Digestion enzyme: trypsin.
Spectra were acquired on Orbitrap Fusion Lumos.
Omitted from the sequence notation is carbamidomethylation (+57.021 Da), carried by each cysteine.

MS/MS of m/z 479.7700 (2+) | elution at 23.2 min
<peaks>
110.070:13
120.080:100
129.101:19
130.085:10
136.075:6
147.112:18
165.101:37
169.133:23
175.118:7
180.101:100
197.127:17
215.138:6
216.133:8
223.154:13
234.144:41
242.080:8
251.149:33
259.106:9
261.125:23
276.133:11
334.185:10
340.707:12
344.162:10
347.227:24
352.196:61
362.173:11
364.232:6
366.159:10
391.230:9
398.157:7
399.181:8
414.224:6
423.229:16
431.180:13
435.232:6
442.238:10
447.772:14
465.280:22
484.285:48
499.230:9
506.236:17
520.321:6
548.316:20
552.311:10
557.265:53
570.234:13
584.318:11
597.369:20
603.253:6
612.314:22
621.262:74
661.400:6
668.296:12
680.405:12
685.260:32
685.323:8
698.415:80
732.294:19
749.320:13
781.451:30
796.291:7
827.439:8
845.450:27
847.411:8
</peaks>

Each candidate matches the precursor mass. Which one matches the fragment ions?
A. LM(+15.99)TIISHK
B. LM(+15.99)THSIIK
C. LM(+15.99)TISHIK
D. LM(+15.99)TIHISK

Option: D; peptide: LM(+15.99)TIHISK.

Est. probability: 0.99
Fragment assignments:
m/z 110.07: imm(H)
m/z 129.10: y1-H2O
m/z 130.09: y1-NH3
m/z 147.11: y1
m/z 197.13: b2-CH4SO
m/z 216.13: y2-H2O
m/z 234.14: y2
m/z 261.13: b2
m/z 334.19: int. TIH-H2O
m/z 340.71: y6-H2O^2
m/z 344.16: b3-H2O
m/z 347.23: y3
m/z 352.20: int. TIH
m/z 362.17: b3
m/z 364.23: int. IHI
m/z 391.23: y7-CH4SO^2
m/z 414.22: y7-H2O^2
m/z 423.23: y7^2
m/z 447.77: precursor-CH4SO^2
m/z 465.28: int. TIHI
m/z 484.29: y4
m/z 499.23: int. M(+15.99)TIH
m/z 548.32: b5-CH4SO
m/z 584.32: a5
m/z 597.37: y5
m/z 612.31: b5
m/z 661.40: b6-CH4SO
m/z 680.41: y6-H2O
m/z 698.42: y6
m/z 781.45: y7-CH4SO
m/z 827.44: y7-H2O
m/z 845.45: y7